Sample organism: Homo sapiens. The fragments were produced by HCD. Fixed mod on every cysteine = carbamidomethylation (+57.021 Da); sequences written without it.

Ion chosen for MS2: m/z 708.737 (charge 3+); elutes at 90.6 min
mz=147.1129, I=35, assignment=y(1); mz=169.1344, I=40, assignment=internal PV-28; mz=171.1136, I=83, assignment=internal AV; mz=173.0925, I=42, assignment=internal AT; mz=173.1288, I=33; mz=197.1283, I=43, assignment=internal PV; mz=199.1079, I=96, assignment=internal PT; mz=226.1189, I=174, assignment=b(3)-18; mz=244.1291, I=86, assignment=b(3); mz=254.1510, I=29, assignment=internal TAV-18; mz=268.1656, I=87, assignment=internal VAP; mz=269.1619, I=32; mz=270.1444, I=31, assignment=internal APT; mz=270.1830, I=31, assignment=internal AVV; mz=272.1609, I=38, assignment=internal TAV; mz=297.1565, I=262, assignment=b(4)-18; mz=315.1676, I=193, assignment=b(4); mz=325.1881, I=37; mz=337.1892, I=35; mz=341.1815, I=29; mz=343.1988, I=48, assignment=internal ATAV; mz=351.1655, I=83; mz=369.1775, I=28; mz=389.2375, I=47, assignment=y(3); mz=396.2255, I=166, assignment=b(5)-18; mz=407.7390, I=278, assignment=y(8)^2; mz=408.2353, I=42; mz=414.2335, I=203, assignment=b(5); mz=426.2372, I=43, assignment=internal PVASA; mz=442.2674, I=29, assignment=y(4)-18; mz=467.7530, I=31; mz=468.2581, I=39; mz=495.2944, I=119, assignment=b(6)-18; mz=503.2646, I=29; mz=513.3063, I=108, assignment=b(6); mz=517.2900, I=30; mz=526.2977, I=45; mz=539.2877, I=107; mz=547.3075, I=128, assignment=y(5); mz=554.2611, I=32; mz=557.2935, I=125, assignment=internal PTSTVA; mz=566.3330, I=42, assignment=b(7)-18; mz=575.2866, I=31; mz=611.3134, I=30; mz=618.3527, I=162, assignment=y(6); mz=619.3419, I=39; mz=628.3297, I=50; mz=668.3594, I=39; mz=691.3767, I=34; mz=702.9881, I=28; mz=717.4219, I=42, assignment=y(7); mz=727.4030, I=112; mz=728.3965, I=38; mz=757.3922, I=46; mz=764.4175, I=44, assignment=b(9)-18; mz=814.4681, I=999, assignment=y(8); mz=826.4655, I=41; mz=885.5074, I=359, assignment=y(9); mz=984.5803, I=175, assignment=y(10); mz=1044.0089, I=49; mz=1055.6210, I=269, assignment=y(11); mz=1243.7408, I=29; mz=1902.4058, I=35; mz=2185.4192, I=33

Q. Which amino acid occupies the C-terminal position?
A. Lysine (K).

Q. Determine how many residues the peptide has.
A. Peptide length = 23 residues.

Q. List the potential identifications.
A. AATAVVAPTSTVAVAPVASALEK (confident, 99%)

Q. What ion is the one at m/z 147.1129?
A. That's y(1) at m/z 147.1129, in other words the last residue (K), charge 1+.